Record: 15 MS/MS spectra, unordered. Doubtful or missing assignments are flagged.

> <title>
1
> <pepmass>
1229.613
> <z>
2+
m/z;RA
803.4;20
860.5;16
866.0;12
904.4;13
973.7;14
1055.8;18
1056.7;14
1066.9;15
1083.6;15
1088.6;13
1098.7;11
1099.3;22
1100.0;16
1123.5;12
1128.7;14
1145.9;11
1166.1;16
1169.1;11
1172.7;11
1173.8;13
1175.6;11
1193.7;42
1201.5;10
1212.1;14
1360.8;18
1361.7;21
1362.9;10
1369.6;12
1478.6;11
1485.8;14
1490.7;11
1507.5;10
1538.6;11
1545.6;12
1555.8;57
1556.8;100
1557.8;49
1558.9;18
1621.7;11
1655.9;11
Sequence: VSDGWEEVPVSIADLGGTEIDLR selected as M+1 0.90
Mods: none
Elemental formula: C107H169N27O39
Peak labels:
m/z 803.4: b7 or y7
m/z 860.5: y8
m/z 973.7: y9
m/z 1088.6: y10
m/z 1098.7: b10
m/z 1369.6: b13
m/z 1555.8: y15

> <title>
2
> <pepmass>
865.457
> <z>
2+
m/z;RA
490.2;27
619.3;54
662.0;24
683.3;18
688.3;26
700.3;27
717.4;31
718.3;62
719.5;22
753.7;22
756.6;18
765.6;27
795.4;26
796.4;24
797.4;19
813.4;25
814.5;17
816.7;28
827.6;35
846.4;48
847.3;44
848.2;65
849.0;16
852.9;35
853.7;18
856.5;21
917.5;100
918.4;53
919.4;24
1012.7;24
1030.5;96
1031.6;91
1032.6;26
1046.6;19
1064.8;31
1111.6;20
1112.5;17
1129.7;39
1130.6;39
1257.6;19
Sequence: VTASNQVIAQVEDLSR 0.99
Mods: none
Elemental formula: C72H124N22O27
Peak labels:
m/z 490.2: y4
m/z 619.3: y5
m/z 683.3: b7-NH3
m/z 700.3: b7
m/z 718.3: y6
m/z 719.5: y6 13C
m/z 765.6: y14^2+
m/z 795.4: b8-H2O
m/z 813.4: b8
m/z 846.4: y7
m/z 917.5: y8
m/z 918.4: y8 13C
m/z 1030.5: y9
m/z 1111.6: b11
m/z 1112.5: b11 13C
m/z 1129.7: y10
m/z 1257.6: y11

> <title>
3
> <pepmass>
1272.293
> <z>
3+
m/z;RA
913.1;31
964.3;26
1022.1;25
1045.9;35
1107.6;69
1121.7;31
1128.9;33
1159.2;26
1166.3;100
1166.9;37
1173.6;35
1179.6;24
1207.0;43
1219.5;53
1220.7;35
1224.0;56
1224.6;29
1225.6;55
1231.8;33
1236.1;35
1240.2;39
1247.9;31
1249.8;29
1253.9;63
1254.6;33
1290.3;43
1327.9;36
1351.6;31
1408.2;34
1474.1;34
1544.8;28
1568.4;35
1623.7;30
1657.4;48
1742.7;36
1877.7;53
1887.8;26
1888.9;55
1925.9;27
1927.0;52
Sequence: GTGVKC(+57.02)VLC(+57.02)PRNPDSGLSMVQEIQIGAM(+15.99)FTHHQK selected as M+3 0.25; or GTGVKC(+57.02)VLC(+57.02)PRNPDSGLSM(+15.99)VQEIQIGAMFTHHQK selected as M+3 0.05
Peak labels (top candidate):
m/z 1166.9: y30^3+
m/z 1236.1: y22^2+
m/z 1249.8: b23^2+
m/z 1877.7: y33^2+

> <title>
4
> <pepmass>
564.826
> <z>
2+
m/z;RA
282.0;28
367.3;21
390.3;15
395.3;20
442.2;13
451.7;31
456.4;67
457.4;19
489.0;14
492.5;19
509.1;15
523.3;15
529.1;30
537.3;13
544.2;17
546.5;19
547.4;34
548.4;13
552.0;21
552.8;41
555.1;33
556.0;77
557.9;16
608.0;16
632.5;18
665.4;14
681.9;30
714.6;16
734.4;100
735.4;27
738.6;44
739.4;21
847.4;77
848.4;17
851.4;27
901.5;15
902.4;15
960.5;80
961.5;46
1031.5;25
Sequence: PALINMVTAAK 0.99
Mods: none
Elemental formula: C50H89N13O14S
Peak labels:
m/z 367.3: a4
m/z 390.3: y4
m/z 395.3: b4
m/z 556.0: parent-H2O^2+
m/z 734.4: y7
m/z 735.4: y7 13C
m/z 847.4: y8
m/z 848.4: y8 13C
m/z 960.5: y9
m/z 961.5: y9 13C
m/z 1031.5: y10

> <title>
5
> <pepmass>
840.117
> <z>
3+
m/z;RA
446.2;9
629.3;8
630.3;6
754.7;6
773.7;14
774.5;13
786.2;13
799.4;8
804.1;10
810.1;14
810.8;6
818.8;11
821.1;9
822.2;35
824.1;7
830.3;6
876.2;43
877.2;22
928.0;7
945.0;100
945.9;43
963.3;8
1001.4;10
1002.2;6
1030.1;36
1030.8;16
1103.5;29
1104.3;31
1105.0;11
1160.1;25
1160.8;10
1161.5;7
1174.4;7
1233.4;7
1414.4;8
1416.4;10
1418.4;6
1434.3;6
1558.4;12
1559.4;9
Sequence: VVIFGLPGAFTGVC(+57.02)SAQHVPSFVK selected as M+1 0.90
Mods: carbamidomethylation on C14
Elemental formula: C118H181N29O30S
Peak labels:
m/z 629.3: b6
m/z 773.7: y22^3+
m/z 945.0: y18^2+
m/z 1001.4: b10 or y19^2+
m/z 1030.1: y20^2+
m/z 1103.5: y21^2+
m/z 1160.1: y22^2+

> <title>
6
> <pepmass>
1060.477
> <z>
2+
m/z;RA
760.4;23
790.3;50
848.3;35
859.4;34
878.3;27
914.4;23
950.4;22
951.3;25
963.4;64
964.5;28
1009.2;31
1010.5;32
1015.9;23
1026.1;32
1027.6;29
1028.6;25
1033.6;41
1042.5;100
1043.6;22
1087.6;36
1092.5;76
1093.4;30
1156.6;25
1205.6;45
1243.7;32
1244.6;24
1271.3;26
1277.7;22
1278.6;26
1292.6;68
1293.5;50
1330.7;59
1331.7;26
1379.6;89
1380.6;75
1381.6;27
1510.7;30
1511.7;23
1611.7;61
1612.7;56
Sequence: GFGFVTMSSLEDC(+57.02)NNAIEK selected as M+1 0.90
Mods: carbamidomethylation on C13
Elemental formula: C90H139N23O32S2
Peak labels:
m/z 848.3: y7
m/z 914.4: b9
m/z 963.4: y8
m/z 964.5: y8 13C
m/z 1027.6: b10
m/z 1092.5: y9
m/z 1093.4: y9 13C
m/z 1156.6: b11
m/z 1205.6: y10
m/z 1292.6: y11
m/z 1293.5: y11 13C
m/z 1379.6: y12
m/z 1380.6: y12 13C
m/z 1510.7: y13
m/z 1511.7: y13 13C
m/z 1611.7: y14
m/z 1612.7: y14 13C

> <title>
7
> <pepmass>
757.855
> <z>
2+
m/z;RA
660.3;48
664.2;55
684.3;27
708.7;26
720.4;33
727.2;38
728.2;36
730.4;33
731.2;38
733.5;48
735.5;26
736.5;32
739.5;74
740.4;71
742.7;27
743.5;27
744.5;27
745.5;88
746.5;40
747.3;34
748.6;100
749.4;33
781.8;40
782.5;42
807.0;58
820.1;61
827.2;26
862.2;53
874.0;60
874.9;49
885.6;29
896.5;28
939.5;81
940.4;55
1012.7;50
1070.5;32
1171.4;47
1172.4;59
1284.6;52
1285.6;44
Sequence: TQITMWFDNTEK selected as M+1 0.90
Mods: none
Elemental formula: C67H100N16O22S
Peak labels:
m/z 743.5: b6-H2O
m/z 744.5: b6-NH3
m/z 748.6: parent-H2O^2+
m/z 939.5: y7
m/z 940.4: y7 13C
m/z 1070.5: y8
m/z 1171.4: y9
m/z 1284.6: y10
m/z 1285.6: y10 13C

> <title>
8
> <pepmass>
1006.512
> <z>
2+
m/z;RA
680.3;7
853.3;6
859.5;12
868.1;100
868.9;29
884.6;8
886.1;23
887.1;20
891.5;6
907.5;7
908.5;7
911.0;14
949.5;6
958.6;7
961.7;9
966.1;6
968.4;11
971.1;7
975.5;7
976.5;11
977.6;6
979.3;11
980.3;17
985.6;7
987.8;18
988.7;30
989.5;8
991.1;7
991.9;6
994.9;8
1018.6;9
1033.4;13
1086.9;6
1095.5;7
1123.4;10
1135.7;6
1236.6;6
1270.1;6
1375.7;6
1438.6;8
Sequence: LYPAGATTNSQAGVTDLFGK selected as M+1 0.90
Mods: none
Elemental formula: C89H139N23O30
Peak labels:
m/z 680.3: y6
m/z 868.1: y18^2+
m/z 907.5: y9
m/z 949.5: y19^2+
m/z 958.6: b10-H2O
m/z 976.5: b10
m/z 977.6: b10 13C
m/z 1018.6: y10-NH3
m/z 1236.6: y12
m/z 1438.6: y14

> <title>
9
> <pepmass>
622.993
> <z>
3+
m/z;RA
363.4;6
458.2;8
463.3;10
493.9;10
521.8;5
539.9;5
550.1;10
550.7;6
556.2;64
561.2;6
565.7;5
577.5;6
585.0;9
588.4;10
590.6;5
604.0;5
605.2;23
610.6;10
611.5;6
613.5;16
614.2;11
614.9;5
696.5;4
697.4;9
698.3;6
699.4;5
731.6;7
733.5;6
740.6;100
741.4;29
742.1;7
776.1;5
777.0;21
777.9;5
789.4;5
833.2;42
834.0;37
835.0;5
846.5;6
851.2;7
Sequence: SLWPVDKDSIHLYHR selected as M+1 0.99
Mods: none
Elemental formula: C86H128N24O23
Peak labels:
m/z 458.2: y3-NH3
m/z 463.3: y7^2+
m/z 493.9: y12^3+
m/z 556.2: y13^3+
m/z 585.0: y9^2+
m/z 588.4: y4
m/z 696.5: b12^2+
m/z 740.6: y12^2+
m/z 833.2: y13^2+
m/z 846.5: b14^2+

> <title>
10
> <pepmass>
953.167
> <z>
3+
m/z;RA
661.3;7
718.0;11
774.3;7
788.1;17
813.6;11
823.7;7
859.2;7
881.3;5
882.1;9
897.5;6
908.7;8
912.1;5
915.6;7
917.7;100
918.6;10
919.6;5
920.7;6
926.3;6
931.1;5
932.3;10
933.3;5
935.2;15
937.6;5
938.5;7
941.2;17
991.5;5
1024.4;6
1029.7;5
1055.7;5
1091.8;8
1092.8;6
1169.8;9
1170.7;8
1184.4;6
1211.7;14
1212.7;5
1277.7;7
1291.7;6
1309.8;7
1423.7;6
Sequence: GAGGLERPLEGFHIIVDAGNGAGGFFLGK selected as M+1 0.90
Mods: none
Elemental formula: C130H198N36O37
Peak labels:
m/z 661.3: b13^2+
m/z 718.0: b14^2+
m/z 774.3: b15^2+
m/z 1024.4: y11
m/z 1184.4: b12
m/z 1309.8: y14

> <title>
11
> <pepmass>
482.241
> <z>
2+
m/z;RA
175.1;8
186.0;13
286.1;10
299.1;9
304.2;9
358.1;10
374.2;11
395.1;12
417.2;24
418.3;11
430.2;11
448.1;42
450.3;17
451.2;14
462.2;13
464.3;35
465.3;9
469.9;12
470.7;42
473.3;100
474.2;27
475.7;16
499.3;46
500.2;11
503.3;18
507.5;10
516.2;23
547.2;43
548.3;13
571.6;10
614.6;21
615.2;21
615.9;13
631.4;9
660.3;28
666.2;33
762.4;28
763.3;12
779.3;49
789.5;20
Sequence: SSELVDASR 0.99
Mods: none
Elemental formula: C38H66N12O17
Peak labels:
m/z 175.1: y1 or b2
m/z 286.1: b3-H2O
m/z 304.2: b3
m/z 395.1: y7^2+
m/z 417.2: b4
m/z 448.1: y4
m/z 473.3: parent-H2O^2+
m/z 516.2: b5
m/z 547.2: y5
m/z 548.3: y5 13C
m/z 660.3: y6
m/z 789.5: y7

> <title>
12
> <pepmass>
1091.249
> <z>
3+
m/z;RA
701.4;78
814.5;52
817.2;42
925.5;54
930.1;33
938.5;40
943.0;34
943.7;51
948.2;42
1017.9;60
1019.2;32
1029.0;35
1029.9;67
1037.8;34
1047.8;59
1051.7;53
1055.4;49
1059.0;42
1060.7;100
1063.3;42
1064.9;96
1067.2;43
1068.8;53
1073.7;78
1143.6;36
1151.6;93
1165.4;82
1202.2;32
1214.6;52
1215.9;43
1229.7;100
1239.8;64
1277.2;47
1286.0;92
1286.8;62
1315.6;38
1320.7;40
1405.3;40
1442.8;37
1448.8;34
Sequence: IPHNPPLVPADPEPASPEVVASLELPLNETK selected as M+1 0.90
Mods: none
Elemental formula: C148H236N36O47
Peak labels:
m/z 701.4: y6
m/z 814.5: y7
m/z 817.2: b16^2+
m/z 930.1: b18^2+
m/z 1029.0: b20^2+
m/z 1060.7: y20^2+
m/z 1143.6: y10
m/z 1151.6: b11
m/z 1202.2: y23^2+
m/z 1214.6: y11
m/z 1286.0: b25^2+
m/z 1405.3: y27^2+

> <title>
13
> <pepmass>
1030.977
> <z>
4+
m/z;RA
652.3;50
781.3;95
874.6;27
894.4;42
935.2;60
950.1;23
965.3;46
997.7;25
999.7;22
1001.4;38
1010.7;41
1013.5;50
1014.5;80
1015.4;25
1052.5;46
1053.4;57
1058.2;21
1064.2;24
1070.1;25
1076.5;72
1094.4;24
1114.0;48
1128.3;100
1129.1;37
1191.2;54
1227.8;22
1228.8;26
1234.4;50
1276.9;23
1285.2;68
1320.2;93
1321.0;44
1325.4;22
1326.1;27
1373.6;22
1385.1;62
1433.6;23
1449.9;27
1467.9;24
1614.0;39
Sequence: EAVDLEKPDAVEAVSVEESEKPDTAEEEEALETM(+15.99)EQK selected as M+1 0.90
Mods: oxidation on M34
Elemental formula: C171H275N41O74S
Peak labels:
m/z 652.3: y5
m/z 781.3: y6
m/z 894.4: y7
m/z 965.3: y8
m/z 997.7: y17^2+ or b9
m/z 999.7: b19^2+
m/z 1052.5: b29^3+
m/z 1064.2: b20^2+
m/z 1094.4: y9
m/z 1114.0: b31^3+
m/z 1128.3: b21^2+
m/z 1234.4: y21^2+ or b23^2+
m/z 1320.2: b25^2+
m/z 1385.1: b26^2+
m/z 1614.0: b30^2+

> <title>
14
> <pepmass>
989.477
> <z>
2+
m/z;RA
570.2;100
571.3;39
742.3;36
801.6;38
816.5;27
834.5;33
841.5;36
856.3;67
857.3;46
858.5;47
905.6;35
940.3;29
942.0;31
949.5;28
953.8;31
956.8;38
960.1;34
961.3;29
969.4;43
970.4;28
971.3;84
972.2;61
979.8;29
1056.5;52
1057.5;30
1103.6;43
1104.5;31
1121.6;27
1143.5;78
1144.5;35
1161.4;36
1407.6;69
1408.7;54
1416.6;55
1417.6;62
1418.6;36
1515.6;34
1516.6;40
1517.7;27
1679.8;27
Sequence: NLAYVC(+57.02)LSSLNGDPYYK selected as M+1 0.99
Mods: carbamidomethylation on C6
Elemental formula: C89H133N21O28S
Peak labels:
m/z 570.2: y4
m/z 571.3: y4 13C
m/z 742.3: y6
m/z 816.5: b7-H2O
m/z 834.5: b7
m/z 856.3: y7
m/z 857.3: y7 13C
m/z 969.4: y8
m/z 970.4: y8 13C
m/z 979.8: parent-H2O^2+
m/z 1056.5: y9
m/z 1057.5: y9 13C
m/z 1121.6: b10
m/z 1143.5: y10
m/z 1144.5: y10 13C
m/z 1407.6: b13
m/z 1408.7: b13 13C
m/z 1416.6: y12
m/z 1515.6: y13
m/z 1516.6: y13 13C

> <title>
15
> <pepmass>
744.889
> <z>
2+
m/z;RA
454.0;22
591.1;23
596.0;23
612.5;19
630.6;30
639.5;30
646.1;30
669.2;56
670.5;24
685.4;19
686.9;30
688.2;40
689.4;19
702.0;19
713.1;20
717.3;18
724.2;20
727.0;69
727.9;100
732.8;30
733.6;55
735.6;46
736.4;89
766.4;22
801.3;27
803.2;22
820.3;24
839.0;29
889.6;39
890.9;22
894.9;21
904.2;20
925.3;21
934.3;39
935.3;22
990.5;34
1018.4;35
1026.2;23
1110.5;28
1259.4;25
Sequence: LPFLNTDLEVN(+0.98)GR 0.40
Peak labels:
m/z 688.2: y6
m/z 735.6: parent-H2O^2+
m/z 801.3: b7
m/z 803.2: y7
m/z 904.2: y8
m/z 1018.4: y9

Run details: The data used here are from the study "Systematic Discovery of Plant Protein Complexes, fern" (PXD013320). Species: Ceratopteris richardii. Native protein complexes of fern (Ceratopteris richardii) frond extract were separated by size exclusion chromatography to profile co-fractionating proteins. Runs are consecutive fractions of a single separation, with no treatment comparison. Protein digestion was performed with trypsin. Spectra from Orbitrap Fusion. Fragment tolerance: 0.5 m/z.